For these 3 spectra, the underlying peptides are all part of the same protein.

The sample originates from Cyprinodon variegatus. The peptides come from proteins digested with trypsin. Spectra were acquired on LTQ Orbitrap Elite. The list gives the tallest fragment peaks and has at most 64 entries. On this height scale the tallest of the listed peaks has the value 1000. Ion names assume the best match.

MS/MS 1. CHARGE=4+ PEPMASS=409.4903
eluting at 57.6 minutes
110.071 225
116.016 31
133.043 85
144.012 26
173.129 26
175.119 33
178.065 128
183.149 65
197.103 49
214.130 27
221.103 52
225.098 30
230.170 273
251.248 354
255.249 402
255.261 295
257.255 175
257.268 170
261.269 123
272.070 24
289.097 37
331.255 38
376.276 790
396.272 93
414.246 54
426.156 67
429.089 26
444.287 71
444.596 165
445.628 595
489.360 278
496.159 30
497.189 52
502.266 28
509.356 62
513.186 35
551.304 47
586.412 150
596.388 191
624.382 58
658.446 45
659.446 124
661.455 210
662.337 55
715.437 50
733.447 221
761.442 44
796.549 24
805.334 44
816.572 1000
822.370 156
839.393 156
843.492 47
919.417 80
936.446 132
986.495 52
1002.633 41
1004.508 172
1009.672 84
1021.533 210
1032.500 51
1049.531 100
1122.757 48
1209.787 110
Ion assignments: 376.276 = y1 +K(tmt) | 489.360 = y2 +L | 586.412 = y3 +P | 796.549 = y5 +PL | 1009.672 = y7 +GR | 1122.757 = y8 +L | 1209.787 = y9 +S | 289.097 = b2 +C(cam)Q | 426.156 = b3 +H | 513.186 = b4 +S | 839.393 = b7 +LGR | 936.446 = b8 +P | 1049.531 = b9 +L | 596.388 = y9-H2O++ | 272.070 = b2-NH3 | 496.159 = b4-NH3 | 822.370 = b7-NH3 | 919.417 = b8-NH3 | 1032.500 = b9-NH3 | 133.043 = a1 | 1021.533 = a9 | 414.246 = SLGR internal | 110.071 = imm. H | 230.170 = whole tag
Call: C(cam)QHSLGRPLPLK(tmt) (99%)

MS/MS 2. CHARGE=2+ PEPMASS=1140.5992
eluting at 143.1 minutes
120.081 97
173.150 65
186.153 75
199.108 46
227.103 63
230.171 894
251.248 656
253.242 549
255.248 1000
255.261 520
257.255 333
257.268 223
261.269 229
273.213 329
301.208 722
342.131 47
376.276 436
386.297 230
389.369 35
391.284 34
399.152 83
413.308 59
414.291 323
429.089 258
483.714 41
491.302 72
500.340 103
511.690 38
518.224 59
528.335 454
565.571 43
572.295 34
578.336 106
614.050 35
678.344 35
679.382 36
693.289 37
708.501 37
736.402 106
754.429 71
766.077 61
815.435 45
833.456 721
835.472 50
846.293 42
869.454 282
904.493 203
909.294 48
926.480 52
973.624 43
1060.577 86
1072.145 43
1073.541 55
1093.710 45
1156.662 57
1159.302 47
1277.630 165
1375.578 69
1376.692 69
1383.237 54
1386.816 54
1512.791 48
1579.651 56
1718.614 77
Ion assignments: 376.276 = y1 +K(tmt) | 491.302 = y2 +D | 578.336 = y3 +S | 679.382 = y4 +T | 736.402 = y5 +G | 833.456 = y6 +P | 904.493 = y7 +A | 1060.577 = y9 +GV | 301.208 = b1 +(tmt)-A | 414.291 = b2 +I | 528.335 = b3 +N | 754.429 = b5 +PE | 869.454 = b6 +N(deam) | 926.480 = b7 +G | 1073.541 = b8 +F | 1277.630 = b10 +FG | 1376.692 = b11 +V | 273.213 = a1 | 386.297 = a2 | 500.340 = a3 | 199.108 = PE-CO internal | 227.103 = PE internal | 342.131 = PEN(deam) internal | 399.152 = PEN(deam)G internal | 693.289 = PEN(deam)GFF internal | 120.081 = imm. F | 230.171 = whole tag
Call: (tmt)-AINPEN(deam)GFFGVAPGTSDK(tmt) (99%)

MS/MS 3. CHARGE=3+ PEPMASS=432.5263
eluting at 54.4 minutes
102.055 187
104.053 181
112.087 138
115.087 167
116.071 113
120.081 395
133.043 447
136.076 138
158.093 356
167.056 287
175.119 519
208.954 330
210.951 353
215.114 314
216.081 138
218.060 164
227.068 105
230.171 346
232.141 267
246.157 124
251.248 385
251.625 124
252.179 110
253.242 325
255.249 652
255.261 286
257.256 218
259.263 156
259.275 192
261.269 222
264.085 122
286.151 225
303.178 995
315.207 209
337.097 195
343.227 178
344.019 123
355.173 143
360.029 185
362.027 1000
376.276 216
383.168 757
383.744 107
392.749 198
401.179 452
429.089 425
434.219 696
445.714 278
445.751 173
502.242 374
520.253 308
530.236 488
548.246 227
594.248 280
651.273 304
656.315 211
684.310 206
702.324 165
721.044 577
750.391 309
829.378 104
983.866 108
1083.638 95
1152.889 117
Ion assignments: 175.119 = y1 +R | 232.141 = y2 +G | 303.178 = y3 +A | 434.219 = y4 +M | 594.248 = y5 +C(cam) | 651.273 = y6 +G | 401.179 = b3 +EDR | 548.246 = b4 +F | 702.324 = b6 +PG | 158.093 = y1-NH3 | 215.114 = y2-NH3 | 286.151 = y3-NH3 | 227.068 = b2-H2O | 383.168 = b3-H2O | 530.236 = b4-H2O | 684.310 = b6-H2O | 102.055 = a1 | 520.253 = a4 | 104.053 = imm. M | 112.087 = imm. R-NH3 | 120.081 = imm. F | 133.043 = imm. C(cam)
Call: EDRFPGC(cam)MAGR (99%)

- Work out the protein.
  phosphoenolpyruvate carboxykinase (GTP) (A0A3Q2FEZ2).

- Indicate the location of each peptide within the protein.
  EDRFPGCMAGR (135-145), CQHSLGRPLPLK (201-212), AINPENGFFGVAPGTSDK (334-351).

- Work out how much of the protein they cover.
  41 of 635 residues covered (6%).